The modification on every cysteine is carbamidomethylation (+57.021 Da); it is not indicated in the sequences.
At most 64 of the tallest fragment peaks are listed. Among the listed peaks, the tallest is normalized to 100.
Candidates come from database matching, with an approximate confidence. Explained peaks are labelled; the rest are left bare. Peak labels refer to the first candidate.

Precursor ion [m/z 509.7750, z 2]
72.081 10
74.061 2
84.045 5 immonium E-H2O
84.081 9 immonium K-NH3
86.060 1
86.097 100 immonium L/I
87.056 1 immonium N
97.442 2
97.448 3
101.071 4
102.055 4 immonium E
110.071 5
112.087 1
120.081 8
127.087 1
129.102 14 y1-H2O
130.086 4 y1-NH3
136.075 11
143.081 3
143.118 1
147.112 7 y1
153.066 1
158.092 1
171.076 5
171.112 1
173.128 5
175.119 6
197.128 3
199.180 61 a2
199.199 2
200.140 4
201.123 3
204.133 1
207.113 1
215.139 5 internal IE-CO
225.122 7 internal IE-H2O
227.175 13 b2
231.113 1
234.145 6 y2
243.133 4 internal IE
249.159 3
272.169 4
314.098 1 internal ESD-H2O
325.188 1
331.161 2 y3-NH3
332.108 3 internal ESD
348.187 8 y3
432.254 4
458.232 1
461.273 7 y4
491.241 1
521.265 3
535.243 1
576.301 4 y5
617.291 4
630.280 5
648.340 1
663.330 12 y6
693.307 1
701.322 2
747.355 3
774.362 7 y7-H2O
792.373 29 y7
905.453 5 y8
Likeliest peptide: LIESDLNSK
How sure: 99%
Elemental formula: C43H75N11O17; Monoisotopic mass: 1017.5342 Da; Mass error: +1.2 ppm; Intensity explained: 72%; From protein: Protein phosphatase 1 regulatory subunit 12B (Ppp1r12b, Q8BG95); Residues: 318-326; Protein's organism: Mus musculus; Precursor neutral mass: 1017.535 Da; Residues whose order the peaks leave open: none

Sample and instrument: Biological source: Mus musculus. The protein sample was treated with trypsin for digestion. The instrument was Q Exactive Plus, and the fragmentation method was HCD.